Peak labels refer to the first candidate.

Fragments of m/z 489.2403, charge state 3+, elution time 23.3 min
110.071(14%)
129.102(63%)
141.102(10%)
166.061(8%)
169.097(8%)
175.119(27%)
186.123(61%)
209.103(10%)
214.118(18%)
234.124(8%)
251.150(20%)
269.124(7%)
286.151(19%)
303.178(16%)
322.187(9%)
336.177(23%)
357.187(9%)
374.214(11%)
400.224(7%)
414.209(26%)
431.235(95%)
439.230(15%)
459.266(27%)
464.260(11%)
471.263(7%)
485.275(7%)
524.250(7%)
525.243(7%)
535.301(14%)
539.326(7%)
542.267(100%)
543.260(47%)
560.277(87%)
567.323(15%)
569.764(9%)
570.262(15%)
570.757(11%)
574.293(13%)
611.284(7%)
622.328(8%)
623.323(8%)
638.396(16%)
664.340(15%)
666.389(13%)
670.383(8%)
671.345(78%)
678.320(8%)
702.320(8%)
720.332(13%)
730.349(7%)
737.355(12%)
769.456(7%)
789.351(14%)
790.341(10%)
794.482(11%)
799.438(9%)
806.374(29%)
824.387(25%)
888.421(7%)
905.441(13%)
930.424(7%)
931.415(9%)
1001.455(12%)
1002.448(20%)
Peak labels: -
Peptide candidates: no peptide assigned
Neutral mass: 1464.699 Da

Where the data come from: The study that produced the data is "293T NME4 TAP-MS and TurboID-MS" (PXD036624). Origin (species): Homo sapiens. Sample details: strain: HEK293T; material: cells; treatment: bait: NME4. Proteins were proteolysed with trypsin. Fragment spectra were generated by HCD and measured on Q Exactive HF.